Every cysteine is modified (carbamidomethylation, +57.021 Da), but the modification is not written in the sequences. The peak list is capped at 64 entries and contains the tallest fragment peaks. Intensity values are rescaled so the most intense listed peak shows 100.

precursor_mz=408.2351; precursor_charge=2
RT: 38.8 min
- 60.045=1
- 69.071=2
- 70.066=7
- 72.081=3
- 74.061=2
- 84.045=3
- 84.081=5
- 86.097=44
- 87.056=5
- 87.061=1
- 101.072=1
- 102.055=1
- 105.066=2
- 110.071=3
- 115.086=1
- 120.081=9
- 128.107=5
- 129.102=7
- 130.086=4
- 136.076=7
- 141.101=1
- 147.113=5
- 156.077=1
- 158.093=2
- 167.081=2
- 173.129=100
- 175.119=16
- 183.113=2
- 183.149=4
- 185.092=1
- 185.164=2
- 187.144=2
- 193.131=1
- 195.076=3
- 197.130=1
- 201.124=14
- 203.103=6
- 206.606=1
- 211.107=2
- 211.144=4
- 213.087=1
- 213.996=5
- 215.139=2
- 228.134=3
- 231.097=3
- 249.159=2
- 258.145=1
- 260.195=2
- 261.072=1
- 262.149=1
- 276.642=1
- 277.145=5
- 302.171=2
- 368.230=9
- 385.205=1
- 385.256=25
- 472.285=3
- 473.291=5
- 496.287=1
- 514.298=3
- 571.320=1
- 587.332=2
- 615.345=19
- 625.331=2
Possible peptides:
* SITEPLR (confidence 65%)
* SLTEPLR (confidence 20%)
Observed mass: 814.456 Da
Identified fragments under the best match:
- 60.045=1 = a(1)
- 69.071=2 = unassigned
- 70.066=7 = imm(P)
- 72.081=3 = unassigned
- 74.061=2 = imm(T)
- 84.045=3 = imm(E-H2O)
- 84.081=5 = unassigned
- 86.097=44 = imm(L/I)
- 87.056=5 = unassigned
- 87.061=1 = unassigned
- 101.072=1 = unassigned
- 102.055=1 = imm(E)
- 105.066=2 = unassigned
- 110.071=3 = unassigned
- 115.086=1 = unassigned
- 120.081=9 = unassigned
- 128.107=5 = unassigned
- 129.102=7 = unassigned
- 130.086=4 = unassigned
- 136.076=7 = unassigned
- 141.101=1 = unassigned
- 147.113=5 = unassigned
- 156.077=1 = unassigned
- 158.093=2 = y(1)-NH3
- 167.081=2 = unassigned
- 173.129=100 = a(2)
- 175.119=16 = y(1)
- 183.113=2 = b(2)-H2O
- 183.149=4 = PL-CO internal
- 185.092=1 = unassigned
- 185.164=2 = unassigned
- 187.144=2 = IT-CO internal
- 193.131=1 = unassigned
- 195.076=3 = unassigned
- 197.130=1 = IT-H2O internal
- 201.124=14 = b(2)
- 203.103=6 = TE-CO internal
- 206.606=1 = unassigned
- 211.107=2 = unassigned
- 211.144=4 = PL internal
- 213.087=1 = TE-H2O internal
- 213.996=5 = unassigned
- 215.139=2 = IT internal
- 228.134=3 = unassigned
- 231.097=3 = TE internal
- 249.159=2 = unassigned
- 258.145=1 = unassigned
- 260.195=2 = unassigned
- 261.072=1 = unassigned
- 262.149=1 = unassigned
- 276.642=1 = unassigned
- 277.145=5 = unassigned
- 302.171=2 = b(3)
- 368.230=9 = y(3)-NH3
- 385.205=1 = unassigned
- 385.256=25 = y(3)
- 472.285=3 = unassigned
- 473.291=5 = unassigned
- 496.287=1 = y(4)-H2O
- 514.298=3 = y(4)
- 571.320=1 = unassigned
- 587.332=2 = unassigned
- 615.345=19 = y(5)
- 625.331=2 = unassigned

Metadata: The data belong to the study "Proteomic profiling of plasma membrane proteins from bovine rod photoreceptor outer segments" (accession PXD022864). Species in the dataset: Bos taurus and Mus musculus. Sample conditions: material: retina serial section; section number: 2. Protease for the digest: trypsin. Fragment spectra were generated by HCD and measured on Q Exactive HF.